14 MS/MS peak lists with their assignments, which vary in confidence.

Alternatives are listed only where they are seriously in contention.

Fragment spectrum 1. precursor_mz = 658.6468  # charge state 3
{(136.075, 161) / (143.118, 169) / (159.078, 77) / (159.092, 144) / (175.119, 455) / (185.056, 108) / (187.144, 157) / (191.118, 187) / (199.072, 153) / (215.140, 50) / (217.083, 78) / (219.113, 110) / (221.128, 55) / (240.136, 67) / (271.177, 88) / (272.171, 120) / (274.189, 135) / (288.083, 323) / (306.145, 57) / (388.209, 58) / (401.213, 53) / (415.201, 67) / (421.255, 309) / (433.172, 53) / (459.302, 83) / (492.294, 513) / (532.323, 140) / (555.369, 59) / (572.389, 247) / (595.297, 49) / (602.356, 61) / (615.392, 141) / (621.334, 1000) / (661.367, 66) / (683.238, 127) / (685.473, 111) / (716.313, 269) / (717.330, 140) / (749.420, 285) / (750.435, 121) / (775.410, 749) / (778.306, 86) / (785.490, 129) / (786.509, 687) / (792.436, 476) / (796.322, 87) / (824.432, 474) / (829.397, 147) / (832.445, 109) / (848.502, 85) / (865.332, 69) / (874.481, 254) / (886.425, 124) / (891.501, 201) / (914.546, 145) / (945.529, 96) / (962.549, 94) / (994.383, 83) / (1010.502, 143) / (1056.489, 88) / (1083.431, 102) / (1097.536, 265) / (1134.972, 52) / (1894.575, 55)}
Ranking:
1. FTM(ox)DDGLSEAVK(carb)EAFVR 90%
Taxon: Pseudomonas aeruginosa
Stretches of unproven order: F1-G6, S8-E9
Peak identities: y1 at 175.12, int. AF-CO at 191.12, int. SE-H2O at 199.07, int. SE at 217.08, int. AF at 219.11, a2 at 221.13, int. VK(carb) at 271.18, y2 at 274.19, int. DDG at 288.08, y6-NH3++ at 388.21, y3 at 421.26, y4 at 492.29, y5 at 621.33, b6 at 683.24, y6-NH3 at 775.41, b7-H2O at 778.31, y6 at 792.44, b7 at 796.32, b8-H2O at 865.33, y7-NH3 at 874.48, y7 at 891.50, y8-NH3 at 945.53, y8 at 962.55, b9-H2O at 994.38, b10 at 1083.43

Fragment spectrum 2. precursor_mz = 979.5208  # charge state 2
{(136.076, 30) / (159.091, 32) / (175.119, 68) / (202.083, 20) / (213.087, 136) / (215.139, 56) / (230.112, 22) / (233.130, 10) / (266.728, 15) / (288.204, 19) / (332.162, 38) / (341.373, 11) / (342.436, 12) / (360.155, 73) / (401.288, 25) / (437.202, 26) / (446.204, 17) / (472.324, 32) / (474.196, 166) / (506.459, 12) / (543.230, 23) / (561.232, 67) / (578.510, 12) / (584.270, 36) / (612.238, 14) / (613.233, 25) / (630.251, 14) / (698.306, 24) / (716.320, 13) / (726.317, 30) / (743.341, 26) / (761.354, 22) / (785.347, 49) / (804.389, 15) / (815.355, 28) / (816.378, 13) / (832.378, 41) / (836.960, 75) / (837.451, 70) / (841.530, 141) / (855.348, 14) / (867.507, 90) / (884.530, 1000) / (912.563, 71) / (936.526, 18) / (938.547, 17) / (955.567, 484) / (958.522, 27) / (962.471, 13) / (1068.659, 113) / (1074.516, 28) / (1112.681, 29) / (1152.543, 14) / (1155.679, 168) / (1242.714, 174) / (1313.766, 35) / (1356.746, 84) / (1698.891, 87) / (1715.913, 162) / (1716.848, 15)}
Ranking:
1. ELPDFNSSLAPSGK(carb)ALIR 90%
Taxon: Pseudomonas aeruginosa
Stretches of unproven order: E1-L2, P3-F5, P11-K14
Peak identities: y1 at 175.12, int. NS at 202.08, int. PD at 213.09, a2 at 215.14, y2 at 288.20, int. PDF at 360.16, y3 at 401.29, b4-H2O at 437.20, y4 at 472.32, int. PDFN at 474.20, int. PDFNS at 561.23, b5-H2O at 584.27, b6-H2O at 698.31, b6 at 716.32, b7-H2O at 785.35, y8-NH3 at 867.51, y8 at 884.53, y9-NH3 at 938.55, y9 at 955.57, y10 at 1068.66, b10 at 1074.52, y11 at 1155.68, y12 at 1242.71, y13 at 1356.75, y16-NH3 at 1698.89, y16 at 1715.91

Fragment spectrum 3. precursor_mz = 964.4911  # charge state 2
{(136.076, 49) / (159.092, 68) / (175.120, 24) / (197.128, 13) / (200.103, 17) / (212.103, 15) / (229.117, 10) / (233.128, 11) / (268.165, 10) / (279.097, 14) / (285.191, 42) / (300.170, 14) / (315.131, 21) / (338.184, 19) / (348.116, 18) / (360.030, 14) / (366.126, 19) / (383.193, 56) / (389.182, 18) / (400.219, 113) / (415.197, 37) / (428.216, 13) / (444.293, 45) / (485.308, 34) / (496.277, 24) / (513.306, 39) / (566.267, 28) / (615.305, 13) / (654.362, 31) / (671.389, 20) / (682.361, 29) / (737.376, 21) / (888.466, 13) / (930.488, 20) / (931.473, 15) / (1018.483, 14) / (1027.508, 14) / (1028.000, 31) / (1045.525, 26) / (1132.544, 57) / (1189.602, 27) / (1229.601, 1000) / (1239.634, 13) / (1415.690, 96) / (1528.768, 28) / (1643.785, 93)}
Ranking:
1. LK(carb)DLWPSDEEIDAVVR 80%
2. (carb)-LKDLWPSDEEIDAVVR 10%
Peak identities (top candidate): Imm-W at 159.09, y1 at 175.12, int. DL at 229.12, b2-NH3 at 268.17, b2 at 285.19, int. LW at 300.17, b3-NH3 at 383.19, b3 at 400.22, int. DLW at 415.20, y4 at 444.29, a4 at 485.31, b4-NH3 at 496.28, b4 at 513.31, y11++ at 615.31, b5-NH3 at 682.36, y8 at 930.49, y9-H2O at 1027.51, y9 at 1045.53, y10 at 1132.54, y11 at 1229.60, y12 at 1415.69, y13 at 1528.77, y14 at 1643.79

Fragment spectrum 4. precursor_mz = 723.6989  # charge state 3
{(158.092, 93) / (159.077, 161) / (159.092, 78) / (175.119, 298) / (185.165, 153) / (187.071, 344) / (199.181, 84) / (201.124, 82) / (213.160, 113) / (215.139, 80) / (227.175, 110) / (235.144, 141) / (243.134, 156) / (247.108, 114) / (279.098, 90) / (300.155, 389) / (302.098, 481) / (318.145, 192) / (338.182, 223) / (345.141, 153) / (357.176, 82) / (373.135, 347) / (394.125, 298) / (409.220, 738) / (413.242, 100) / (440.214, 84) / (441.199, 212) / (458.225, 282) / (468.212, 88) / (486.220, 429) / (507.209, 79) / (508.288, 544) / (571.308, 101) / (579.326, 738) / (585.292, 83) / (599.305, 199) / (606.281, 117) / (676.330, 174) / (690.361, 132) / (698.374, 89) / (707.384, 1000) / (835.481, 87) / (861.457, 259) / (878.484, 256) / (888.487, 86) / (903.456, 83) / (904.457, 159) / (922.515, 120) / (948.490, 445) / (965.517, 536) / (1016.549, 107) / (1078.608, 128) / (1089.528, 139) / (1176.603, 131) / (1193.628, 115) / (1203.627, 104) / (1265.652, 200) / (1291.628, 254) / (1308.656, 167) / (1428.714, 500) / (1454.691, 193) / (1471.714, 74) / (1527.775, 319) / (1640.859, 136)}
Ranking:
1. GEDALIVYDDLSK(carb)QAVAYR 90%
Taxon: Pseudomonas aeruginosa
Stretches of unproven order: G1-E2
Peak identities: y1-NH3 at 158.09, a2 at 159.08, y1 at 175.12, int. IV-CO at 185.17, b2 at 187.07, int. LI-CO at 199.18, int. LS at 201.12, int. IV at 213.16, int. LI at 227.18, int. YD at 279.10, int. DAL at 300.16, b3 at 302.10, y2 at 338.18, a4 at 345.14, b4 at 373.14, int. YDD at 394.13, y3 at 409.22, int. DALI at 413.24, a5 at 458.23, b5-H2O at 468.21, b5 at 486.22, int. YDDL at 507.21, y4 at 508.29, a6 at 571.31, y5 at 579.33, b6 at 599.31, y6-NH3 at 690.36, b7 at 698.37, y6 at 707.38, y7-NH3 at 861.46, y7 at 878.48, y8-NH3 at 948.49, y8 at 965.52, y9 at 1078.61, y10-NH3 at 1176.60, y10 at 1193.63, y11 at 1308.66, y12-NH3 at 1454.69, y12 at 1471.71

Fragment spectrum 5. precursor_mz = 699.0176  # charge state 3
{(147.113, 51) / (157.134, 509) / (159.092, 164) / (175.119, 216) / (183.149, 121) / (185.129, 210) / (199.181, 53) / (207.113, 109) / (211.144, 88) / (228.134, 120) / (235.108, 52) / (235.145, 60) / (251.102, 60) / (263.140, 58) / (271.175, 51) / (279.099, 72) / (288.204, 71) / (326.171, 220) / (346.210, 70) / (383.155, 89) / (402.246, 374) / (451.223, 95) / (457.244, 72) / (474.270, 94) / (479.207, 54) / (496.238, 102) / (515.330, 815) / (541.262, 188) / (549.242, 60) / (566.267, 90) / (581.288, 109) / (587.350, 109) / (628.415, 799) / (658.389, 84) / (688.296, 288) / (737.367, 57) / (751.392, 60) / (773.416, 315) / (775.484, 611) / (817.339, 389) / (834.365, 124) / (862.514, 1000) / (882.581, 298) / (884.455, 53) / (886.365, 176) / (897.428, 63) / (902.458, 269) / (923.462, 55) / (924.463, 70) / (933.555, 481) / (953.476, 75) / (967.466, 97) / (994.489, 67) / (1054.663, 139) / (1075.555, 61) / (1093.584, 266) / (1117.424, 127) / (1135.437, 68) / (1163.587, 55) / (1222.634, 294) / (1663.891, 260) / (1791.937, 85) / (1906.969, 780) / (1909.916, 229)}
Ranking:
1. ALPLDSQM(ox)EC(cam)ASFLLNLR at M+1 95%
Taxon: Pseudomonas aeruginosa
Stretches of unproven order: A1-L2, P3-M8
Peak identities: a2 at 157.13, y1 at 175.12, int. LP-CO at 183.15, b2 at 185.13, int. SF-CO at 207.11, int. LP at 211.14, int. LN at 228.13, int. SF at 235.11, y2-NH3 at 271.18, y2 at 288.20, int. PLD at 326.17, y3 at 402.25, y4 at 515.33, int. PLDSQ at 541.26, y5 at 628.42, int. PLDSQM(ox) at 688.30, y6 at 775.48, y7 at 862.51, y8 at 933.56, y9 at 1093.58, y10 at 1222.63, y16 at 1909.92

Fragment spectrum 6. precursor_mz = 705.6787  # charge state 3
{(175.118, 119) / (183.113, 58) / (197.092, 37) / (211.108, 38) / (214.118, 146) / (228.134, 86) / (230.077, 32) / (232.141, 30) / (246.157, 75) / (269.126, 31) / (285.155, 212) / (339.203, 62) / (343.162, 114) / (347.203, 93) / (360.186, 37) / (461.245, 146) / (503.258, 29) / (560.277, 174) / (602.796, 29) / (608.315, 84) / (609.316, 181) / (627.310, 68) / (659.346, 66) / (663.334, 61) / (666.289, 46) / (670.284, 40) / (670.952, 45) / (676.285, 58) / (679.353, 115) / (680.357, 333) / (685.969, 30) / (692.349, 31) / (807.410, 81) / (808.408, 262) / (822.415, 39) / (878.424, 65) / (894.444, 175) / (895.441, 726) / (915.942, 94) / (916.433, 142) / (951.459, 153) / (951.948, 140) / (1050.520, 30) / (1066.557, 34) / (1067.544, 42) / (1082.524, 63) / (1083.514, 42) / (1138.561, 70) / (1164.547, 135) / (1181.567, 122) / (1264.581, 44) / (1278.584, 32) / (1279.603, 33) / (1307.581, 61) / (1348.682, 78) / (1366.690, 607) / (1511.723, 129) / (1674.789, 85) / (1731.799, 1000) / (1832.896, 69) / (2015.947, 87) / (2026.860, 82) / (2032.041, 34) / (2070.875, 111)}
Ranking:
1. VNAVGYGESRPVAD(-h2o)NATAEGR 40%
2. VNAVGYGESRPVADNAT(-h2o)AEGR 25%
3. VNAVGYGES(-h2o)RPVADNATAEGR 10%
4. VNAVGYGESRPVADNATAE(-h2o)GR 5%
Taxon: Pseudomonas aeruginosa
Peak identities (top candidate): y1 at 175.12, b2-NH3 at 197.09, b2 at 214.12, int. AVG at 228.13, y2 at 232.14, b3 at 285.16, y13++ at 663.33, y18++ at 915.94, y19++ at 951.46, y11 at 1082.52, b15 at 1511.72, y16 at 1674.79, y17 at 1731.80, y20 at 2015.95

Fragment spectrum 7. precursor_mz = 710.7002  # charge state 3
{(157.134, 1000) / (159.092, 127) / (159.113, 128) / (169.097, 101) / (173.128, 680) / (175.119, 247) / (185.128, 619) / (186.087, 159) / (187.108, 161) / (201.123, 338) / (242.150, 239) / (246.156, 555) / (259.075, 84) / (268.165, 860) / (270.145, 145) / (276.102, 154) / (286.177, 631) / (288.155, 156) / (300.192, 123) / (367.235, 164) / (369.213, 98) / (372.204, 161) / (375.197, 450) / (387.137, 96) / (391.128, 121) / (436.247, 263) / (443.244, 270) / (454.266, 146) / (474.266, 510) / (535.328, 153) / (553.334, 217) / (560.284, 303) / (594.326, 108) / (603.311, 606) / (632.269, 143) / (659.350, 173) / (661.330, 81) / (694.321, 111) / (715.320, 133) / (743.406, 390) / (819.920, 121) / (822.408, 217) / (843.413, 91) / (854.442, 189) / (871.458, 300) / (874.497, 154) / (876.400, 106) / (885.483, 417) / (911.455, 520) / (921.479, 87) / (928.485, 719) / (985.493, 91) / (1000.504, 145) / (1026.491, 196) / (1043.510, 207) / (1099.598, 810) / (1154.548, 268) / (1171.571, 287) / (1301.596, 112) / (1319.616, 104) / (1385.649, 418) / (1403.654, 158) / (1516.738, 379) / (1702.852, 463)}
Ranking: no confident match

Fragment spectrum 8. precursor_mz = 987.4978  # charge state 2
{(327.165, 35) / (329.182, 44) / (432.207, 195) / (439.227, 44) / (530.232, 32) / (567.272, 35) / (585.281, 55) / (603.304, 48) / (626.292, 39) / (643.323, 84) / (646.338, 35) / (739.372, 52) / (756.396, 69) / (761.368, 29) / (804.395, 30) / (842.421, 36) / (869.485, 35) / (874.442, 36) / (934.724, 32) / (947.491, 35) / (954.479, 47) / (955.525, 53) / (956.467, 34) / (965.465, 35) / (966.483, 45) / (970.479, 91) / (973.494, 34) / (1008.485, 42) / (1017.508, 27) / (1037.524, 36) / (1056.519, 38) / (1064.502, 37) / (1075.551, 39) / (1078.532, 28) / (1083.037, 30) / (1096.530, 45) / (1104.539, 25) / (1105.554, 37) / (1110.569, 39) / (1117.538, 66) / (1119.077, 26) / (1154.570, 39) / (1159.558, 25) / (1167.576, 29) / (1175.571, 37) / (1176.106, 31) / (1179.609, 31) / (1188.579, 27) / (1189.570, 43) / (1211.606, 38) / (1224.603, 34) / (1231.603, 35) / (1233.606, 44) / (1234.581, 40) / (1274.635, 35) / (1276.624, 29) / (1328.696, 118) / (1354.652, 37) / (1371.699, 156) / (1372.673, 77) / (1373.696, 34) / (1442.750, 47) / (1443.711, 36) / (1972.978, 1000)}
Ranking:
1. TSTEIAPWTLVEANDK(carb)R 40%
Peak identities: b6-H2O at 585.28, b6 at 603.30, y5 at 646.34, y7 at 874.44, y8-NH3 at 970.48, y10 at 1274.64, b12 at 1328.70, y11-NH3 at 1354.65, y11 at 1371.70, y12 at 1442.75

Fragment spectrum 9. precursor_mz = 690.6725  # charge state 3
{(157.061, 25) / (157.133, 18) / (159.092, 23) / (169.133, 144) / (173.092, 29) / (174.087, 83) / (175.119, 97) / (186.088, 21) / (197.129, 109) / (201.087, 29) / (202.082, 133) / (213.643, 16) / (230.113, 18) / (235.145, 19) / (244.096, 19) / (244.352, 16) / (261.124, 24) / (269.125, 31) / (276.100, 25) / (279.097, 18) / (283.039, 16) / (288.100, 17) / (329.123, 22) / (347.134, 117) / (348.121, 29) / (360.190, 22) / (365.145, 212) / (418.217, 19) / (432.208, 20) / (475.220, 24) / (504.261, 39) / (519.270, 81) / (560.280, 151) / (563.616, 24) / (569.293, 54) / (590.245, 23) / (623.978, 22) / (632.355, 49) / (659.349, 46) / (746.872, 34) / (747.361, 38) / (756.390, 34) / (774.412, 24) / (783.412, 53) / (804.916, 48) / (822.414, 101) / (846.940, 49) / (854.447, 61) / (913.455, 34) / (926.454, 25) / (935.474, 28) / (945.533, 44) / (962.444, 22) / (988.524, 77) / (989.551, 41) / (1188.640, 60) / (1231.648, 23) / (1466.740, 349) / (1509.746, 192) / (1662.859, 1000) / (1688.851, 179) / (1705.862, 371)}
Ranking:
1. NSYPVYDDKGQK(carb)ITGWR 45%
2. NSYPVYDDK(carb)GQKITGWR 40%
Peak identities (top candidate): Imm-W at 159.09, a2 at 174.09, y1 at 175.12, b2 at 202.08, b3-H2O at 347.13, b3-NH3 at 348.12, int. YPV at 360.19, b3 at 365.15, y3 at 418.22, int. PVYD at 475.22, y4 at 519.27, y14+++ at 569.29, int. PVYDD at 590.25, y5 at 632.36, y12-NH3++ at 746.87, y13++ at 804.92, y15-NH3++ at 926.45, y8 at 988.52, y10 at 1231.65, y12 at 1509.75, y14-NH3 at 1688.85, y14 at 1705.86

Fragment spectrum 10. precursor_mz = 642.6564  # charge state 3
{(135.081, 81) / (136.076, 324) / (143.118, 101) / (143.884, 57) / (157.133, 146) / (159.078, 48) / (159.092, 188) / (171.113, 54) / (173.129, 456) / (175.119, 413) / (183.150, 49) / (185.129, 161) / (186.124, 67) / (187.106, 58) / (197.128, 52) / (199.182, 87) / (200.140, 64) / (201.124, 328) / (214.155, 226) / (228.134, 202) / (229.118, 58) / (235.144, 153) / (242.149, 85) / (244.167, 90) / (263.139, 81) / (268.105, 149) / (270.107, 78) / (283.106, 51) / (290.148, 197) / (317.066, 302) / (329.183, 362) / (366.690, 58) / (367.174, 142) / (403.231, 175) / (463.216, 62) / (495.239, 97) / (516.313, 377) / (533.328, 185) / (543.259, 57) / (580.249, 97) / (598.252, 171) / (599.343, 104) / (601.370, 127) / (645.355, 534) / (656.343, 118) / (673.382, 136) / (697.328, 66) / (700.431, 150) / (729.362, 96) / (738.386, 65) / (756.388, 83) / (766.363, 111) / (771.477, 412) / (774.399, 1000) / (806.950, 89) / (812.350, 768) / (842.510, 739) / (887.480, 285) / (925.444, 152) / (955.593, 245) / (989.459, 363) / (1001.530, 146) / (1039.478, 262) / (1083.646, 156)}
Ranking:
1. (carb)-SHVSGSVDLNLEELIDR 80%
Peak identities: y1 at 175.12, int. VS at 187.11, int. LN-CO at 200.14, int. DL-CO at 201.12, int. LN at 228.13, int. DL at 229.12, b2 at 268.11, y2 at 290.15, b3 at 367.17, y3 at 403.23, b9++ at 463.22, y4 at 516.31, b6-H2O at 580.25, b6 at 598.25, y5 at 645.36, y11-NH3++ at 656.34, b7 at 697.33, y6-H2O at 756.39, y6 at 774.40, b8 at 812.35, y7 at 887.48, b9 at 925.44, y8 at 1001.53, b10 at 1039.48

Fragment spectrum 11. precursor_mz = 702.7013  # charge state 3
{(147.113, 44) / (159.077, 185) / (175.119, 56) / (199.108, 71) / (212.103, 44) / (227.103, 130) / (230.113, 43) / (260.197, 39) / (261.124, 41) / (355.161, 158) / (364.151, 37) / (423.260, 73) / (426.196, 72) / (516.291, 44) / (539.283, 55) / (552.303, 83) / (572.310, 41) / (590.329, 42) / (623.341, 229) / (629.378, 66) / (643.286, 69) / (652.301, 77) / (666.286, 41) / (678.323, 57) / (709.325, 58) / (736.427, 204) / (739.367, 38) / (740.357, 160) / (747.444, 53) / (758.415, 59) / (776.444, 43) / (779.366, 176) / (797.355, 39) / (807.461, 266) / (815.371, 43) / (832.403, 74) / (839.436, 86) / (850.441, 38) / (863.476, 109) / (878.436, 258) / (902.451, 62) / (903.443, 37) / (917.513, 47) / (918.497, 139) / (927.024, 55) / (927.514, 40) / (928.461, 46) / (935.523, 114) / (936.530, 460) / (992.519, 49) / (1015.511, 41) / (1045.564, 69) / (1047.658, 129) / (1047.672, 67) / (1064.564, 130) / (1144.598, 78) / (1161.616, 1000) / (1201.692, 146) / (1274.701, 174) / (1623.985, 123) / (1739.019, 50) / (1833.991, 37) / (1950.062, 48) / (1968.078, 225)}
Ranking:
1. SAAGC(cam)TIK(carb)LPEQAIAEYLK 90%
Taxon: Pseudomonas aeruginosa
Stretches of unproven order: S1-A2, G4-K8
Peak identities: y1 at 147.11, b2 at 159.08, int. PE-CO at 199.11, b3-H2O at 212.10, int. PE at 227.10, b3 at 230.11, y2 at 260.20, int. PEQ at 355.16, int. AEY at 364.15, y3 at 423.26, int. PEQA at 426.20, int. PEQAI at 539.28, y4 at 552.30, y10-H2O++ at 572.31, y5 at 623.34, b7-H2O at 643.29, y6 at 736.43, y7 at 807.46, b8-NH3 at 815.37, b8 at 832.40, y8-H2O at 917.51, y8-NH3 at 918.50, b9-NH3 at 928.46, y8 at 935.52, y9 at 1064.56, y10-NH3 at 1144.60, y10 at 1161.62, y11 at 1274.70

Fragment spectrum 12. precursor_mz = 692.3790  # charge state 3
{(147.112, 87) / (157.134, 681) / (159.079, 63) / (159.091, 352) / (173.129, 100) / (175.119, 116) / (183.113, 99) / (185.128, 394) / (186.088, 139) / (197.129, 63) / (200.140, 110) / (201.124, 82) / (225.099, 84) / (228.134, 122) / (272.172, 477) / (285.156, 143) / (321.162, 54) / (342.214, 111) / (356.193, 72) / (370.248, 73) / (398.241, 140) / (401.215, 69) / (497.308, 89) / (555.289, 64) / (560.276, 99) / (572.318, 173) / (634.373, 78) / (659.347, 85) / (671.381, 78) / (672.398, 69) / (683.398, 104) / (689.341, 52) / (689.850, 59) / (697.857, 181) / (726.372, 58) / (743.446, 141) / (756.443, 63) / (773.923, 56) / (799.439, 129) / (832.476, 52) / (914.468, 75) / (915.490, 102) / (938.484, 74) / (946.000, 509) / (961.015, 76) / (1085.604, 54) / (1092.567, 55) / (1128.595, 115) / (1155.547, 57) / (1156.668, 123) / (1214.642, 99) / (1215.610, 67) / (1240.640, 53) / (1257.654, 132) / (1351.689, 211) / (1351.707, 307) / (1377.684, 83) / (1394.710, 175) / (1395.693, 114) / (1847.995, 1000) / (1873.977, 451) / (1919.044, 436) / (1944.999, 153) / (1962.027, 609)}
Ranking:
1. LAGGAVLVHETLDQVK(carb)EPR 90%
Stretches of unproven order: G3-V8, T11-L12
Peak identities: a2 at 157.13, y1 at 175.12, b2 at 185.13, int. AGG at 186.09, int. QV-CO at 200.14, int. QV at 228.13, y2 at 272.17, int. GGAV at 285.16, y3 at 401.22, y4-NH3 at 555.29, y4 at 572.32, y5 at 671.38, y11-NH3++ at 689.34, y11++ at 697.86, y6 at 799.44, y7 at 914.47, y17++ at 946.00, y9 at 1128.60, y10-NH3 at 1240.64, y10 at 1257.65, y11-NH3 at 1377.68, y11 at 1394.71, y17-NH3 at 1873.98, y18-NH3 at 1945.00, y18 at 1962.03

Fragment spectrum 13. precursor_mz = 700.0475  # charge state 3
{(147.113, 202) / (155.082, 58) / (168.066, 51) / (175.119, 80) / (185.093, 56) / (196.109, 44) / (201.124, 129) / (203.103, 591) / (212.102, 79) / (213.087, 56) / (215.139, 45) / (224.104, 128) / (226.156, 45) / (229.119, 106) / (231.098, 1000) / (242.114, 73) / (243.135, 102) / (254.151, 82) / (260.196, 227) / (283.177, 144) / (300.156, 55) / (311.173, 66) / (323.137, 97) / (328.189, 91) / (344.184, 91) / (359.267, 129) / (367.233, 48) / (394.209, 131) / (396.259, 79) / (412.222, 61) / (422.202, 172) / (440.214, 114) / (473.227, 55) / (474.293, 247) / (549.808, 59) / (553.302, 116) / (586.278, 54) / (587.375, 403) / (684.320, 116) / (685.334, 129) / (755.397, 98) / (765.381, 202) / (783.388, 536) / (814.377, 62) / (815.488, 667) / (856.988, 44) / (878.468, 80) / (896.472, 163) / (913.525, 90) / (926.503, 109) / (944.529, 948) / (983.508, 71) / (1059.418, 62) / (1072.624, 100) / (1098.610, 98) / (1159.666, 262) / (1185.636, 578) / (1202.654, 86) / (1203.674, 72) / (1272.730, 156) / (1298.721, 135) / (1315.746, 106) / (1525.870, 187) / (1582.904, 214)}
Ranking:
1. TEIEGPGVLSK(carb)EDIIDVLK 90%
Taxon: Pseudomonas aeruginosa
Stretches of unproven order: T1-E2, G5-G7, D13-I14
Peak identities: y1 at 147.11, int. GP at 155.08, int. LS at 201.12, a2 at 203.10, int. GPG at 212.10, b2-H2O at 213.09, int. EI-CO at 215.14, int. DI at 229.12, b2 at 231.10, int. EI at 243.14, int. PGV at 254.15, y2 at 260.20, int. IEG at 300.16, int. GPGV at 311.17, int. IDV at 328.19, b3 at 344.18, y3 at 359.27, int. PGVL at 367.23, b4 at 473.23, y4 at 474.29, y9-NH3++ at 549.81, y5 at 587.38, b7 at 684.32, a8 at 755.40, b8-H2O at 765.38, b8 at 783.39, y7 at 815.49, b9-H2O at 878.47, b9 at 896.47, y8 at 944.53, b10 at 983.51, y9-NH3 at 1098.61, y10-NH3 at 1185.64, y10 at 1202.65, y11-NH3 at 1298.72, y11 at 1315.75

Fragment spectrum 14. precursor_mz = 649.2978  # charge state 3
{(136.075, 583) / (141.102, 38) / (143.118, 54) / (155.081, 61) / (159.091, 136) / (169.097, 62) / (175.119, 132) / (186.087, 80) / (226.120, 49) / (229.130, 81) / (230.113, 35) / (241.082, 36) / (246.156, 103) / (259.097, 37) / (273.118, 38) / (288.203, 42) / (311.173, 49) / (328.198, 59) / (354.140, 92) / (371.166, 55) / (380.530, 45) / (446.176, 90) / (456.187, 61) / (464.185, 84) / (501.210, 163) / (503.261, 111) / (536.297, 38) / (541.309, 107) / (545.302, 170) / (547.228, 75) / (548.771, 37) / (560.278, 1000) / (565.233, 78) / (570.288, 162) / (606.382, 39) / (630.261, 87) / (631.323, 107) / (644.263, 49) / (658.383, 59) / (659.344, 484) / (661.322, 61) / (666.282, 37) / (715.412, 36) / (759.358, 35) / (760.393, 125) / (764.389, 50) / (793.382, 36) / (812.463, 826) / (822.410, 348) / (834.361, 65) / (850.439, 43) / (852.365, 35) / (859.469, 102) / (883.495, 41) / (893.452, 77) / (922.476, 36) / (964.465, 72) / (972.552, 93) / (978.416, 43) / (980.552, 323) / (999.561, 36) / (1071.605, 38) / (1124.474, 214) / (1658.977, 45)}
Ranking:
1. N(-nh3)AHSATTWSGQYVGGAEAR 50%
Peak identities: Imm-Y at 136.08, Imm-W at 159.09, y1 at 175.12, int. GQ at 186.09, y2-NH3 at 229.13, y2 at 246.16, int. SGQ at 273.12, b5-H2O at 446.18, b5 at 464.19, y5 at 503.26, b6-H2O at 547.23, y6 at 560.28, b6 at 565.23, b12++ at 644.26, y7 at 659.34, b7 at 666.28, y8 at 822.41, b8-H2O at 834.36, b8 at 852.37, b10-H2O at 978.42, b11 at 1124.47

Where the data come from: organism=Pseudomonas aeruginosa BWHPSA046. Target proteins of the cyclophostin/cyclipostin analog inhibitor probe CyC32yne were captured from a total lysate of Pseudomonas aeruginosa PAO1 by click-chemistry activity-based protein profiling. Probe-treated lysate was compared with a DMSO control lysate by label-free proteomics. Digestion of the proteins employed trypsin. The spectra were recorded on Q Exactive Plus. Note that fragments of known charge are reported as if singly charged.